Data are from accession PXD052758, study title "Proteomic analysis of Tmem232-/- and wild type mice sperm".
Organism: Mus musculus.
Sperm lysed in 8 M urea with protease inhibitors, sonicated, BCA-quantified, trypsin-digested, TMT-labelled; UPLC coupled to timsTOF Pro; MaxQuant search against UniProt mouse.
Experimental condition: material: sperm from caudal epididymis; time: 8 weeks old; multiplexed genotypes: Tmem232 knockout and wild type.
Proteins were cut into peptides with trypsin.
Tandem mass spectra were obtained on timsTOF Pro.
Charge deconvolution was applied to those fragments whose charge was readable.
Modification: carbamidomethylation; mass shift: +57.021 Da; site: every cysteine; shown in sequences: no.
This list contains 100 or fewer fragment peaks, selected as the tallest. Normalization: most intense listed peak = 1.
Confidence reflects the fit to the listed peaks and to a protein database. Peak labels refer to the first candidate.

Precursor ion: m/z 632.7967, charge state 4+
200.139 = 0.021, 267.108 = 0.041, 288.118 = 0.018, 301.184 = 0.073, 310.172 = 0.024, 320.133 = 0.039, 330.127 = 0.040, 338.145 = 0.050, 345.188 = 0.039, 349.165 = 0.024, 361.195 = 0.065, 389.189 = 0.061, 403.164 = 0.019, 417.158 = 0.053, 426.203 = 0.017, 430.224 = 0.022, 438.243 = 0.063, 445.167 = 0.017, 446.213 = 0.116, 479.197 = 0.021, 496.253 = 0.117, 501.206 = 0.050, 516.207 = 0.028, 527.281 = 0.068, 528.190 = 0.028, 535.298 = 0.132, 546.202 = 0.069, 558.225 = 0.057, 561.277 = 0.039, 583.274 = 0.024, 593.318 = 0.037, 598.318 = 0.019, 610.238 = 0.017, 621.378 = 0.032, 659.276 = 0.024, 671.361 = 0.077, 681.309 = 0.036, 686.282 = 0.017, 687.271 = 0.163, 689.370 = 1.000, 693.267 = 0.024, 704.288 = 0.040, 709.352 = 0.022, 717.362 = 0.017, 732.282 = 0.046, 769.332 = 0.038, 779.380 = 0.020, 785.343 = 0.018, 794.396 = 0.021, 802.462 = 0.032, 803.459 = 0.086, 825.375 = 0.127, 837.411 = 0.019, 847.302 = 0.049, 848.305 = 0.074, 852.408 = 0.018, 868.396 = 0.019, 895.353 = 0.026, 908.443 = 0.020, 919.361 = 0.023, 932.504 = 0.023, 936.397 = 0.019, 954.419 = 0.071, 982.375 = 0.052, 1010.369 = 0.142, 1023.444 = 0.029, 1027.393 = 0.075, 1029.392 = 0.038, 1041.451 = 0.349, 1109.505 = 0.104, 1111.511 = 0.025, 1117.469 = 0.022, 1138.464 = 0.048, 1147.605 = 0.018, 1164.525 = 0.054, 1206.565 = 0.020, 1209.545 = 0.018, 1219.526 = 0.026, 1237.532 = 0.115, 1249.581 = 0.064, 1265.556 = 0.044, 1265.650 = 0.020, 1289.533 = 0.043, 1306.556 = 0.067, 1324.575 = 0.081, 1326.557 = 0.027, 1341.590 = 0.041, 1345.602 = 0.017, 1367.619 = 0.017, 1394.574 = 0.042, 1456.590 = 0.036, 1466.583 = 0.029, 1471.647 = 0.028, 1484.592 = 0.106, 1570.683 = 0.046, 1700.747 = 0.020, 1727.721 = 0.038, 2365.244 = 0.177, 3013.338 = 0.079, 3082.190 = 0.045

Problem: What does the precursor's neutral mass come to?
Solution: The m/z less the proton mass (1.00728), all multiplied by 4, is 2527.158 Da.

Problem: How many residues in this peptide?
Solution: Peptide length = 22 residues.

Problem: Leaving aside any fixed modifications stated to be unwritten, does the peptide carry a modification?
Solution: No reportable modification.

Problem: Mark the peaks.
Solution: y7 689.370; b6 687.271; b8 1010.369; y5 535.298; internal-PGPHG 446.213; b10 1237.532; b12 1484.592; b11 1324.575; y3 301.184; b11-H2O 1306.556; y4 438.243; b5 558.225; a8 982.375; b3 338.145; b4 501.206; b7 847.302; b9 1138.464; b2 267.108; b3-H2O 320.133; y7^2 345.188; a12 1456.590; y8 802.462; b12-H2O 1466.583; b10-H2O 1219.526; a6 659.276; internal-CLE 403.164

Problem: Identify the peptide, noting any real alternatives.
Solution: HEAYGECYKVSCLEIPGPHGPK (secure)

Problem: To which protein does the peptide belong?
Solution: Collagen alpha-2(VI) chain (Col6a2, Q02788), residues 255 to 276.